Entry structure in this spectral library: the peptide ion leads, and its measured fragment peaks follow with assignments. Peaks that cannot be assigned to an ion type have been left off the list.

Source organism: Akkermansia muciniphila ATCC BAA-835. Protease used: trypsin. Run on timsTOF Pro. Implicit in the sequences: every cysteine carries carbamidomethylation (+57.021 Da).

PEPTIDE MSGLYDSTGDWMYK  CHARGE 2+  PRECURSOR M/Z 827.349
1653.6887 <100> = precursor;
361.1894 <27> = a4;
1102.4482 <26> = y9;
389.1854 <23> = b4;
1265.5076 <19> = y10;
552.2499 <16> = b5;
276.1000 <15> = b3;
799.3398 <15> = y6;
987.4230 <14> = y8;
310.1774 <14> = y2;
627.2935 <14> = y4;
900.3857 <12> = y7;
667.2762 <12> = b6;
761.8254 <11> = y13++;
524.2504 <10> = a5;
441.2160 <9> = y3;
421.2061 <9> = internal SGLY;
258.0907 <7> = b3-H2O;
736.3015 <5> = b7-H2O;
1435.6168 <4> = y12;
742.3223 <4> = y5;
689.7936 <4> = y11++;
855.3571 <4> = b8;
649.2597 <3> = b6-H2O;
1027.4017 <3> = b10;
709.3002 <3> = y12-H2O++;
449.2042 <2> = internal GLYD
Reliability: confident, 99%